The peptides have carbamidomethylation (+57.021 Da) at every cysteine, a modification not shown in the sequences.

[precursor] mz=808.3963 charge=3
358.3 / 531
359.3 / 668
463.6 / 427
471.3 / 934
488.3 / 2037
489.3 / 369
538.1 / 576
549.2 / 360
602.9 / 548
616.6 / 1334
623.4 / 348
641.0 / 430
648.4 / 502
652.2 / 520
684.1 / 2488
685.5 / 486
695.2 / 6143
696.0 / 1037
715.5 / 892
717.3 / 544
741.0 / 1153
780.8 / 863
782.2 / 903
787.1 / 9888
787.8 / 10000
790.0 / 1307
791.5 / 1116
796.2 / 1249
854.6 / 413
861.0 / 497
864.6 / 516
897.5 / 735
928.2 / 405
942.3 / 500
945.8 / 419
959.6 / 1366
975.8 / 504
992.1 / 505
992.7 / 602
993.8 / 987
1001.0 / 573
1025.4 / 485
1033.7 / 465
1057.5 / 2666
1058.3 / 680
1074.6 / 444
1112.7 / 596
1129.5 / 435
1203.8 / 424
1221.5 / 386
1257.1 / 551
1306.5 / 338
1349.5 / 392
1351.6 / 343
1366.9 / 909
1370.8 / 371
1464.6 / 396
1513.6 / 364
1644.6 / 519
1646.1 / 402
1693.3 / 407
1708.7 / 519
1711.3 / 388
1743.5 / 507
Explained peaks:
359.3  y3
488.3  y4
616.6  y5
715.5  y6
358.3  y6^2+
959.6  y8
1074.6  y9
1366.9  y11
684.1  y11^2+
1464.6  b12
1708.7  b14
471.3  y4-NH3
782.2  y13-H2O^2+
1057.5  b9 or y17^2+
489.3  y4 13C
Candidate sequences: {"[Delta:H(2)C(2)]-LGLM[Oxidation]RDDTIYEDEDVKEAIR": 0.30}
Observed mass: 2422.167 Da

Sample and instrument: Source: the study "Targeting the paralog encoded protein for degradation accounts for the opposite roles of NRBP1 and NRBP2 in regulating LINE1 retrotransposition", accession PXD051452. The sample was prepared from Homo sapiens. Conditions of this sample: strain: MCF-7; material: cells; extract: immunoprecipitate, in-gel trypsin digest. The enzyme used for digestion was trypsin. Fragment masses are of low resolution, good to about 0.5 m/z.